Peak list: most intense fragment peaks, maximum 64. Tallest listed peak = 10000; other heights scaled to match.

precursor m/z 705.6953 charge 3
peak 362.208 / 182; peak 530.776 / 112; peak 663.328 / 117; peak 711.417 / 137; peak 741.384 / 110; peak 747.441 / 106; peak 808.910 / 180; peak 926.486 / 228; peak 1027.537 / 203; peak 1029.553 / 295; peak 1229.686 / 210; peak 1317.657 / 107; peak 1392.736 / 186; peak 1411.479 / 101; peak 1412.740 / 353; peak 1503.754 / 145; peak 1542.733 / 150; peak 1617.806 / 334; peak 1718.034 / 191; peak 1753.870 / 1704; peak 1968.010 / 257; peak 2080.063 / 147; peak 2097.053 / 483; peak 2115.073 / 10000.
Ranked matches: {"FK(hib)HLEEAFTSEHWLVR": "tentative"}
Matched peaks: parent at 2115.073, y14 at 1753.870, y15 at 1968.010, y7 at 926.486, y8 at 1027.537, b2 at 362.208, y13^2+ at 808.910, b12 at 1542.733

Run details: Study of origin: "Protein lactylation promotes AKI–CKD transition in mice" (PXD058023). The sample is from Mus musculus. Digestion: trypsin. The instrument in this experiment was timsTOF Pro. The software merged each recognised isotope cluster into one peak at charge 1.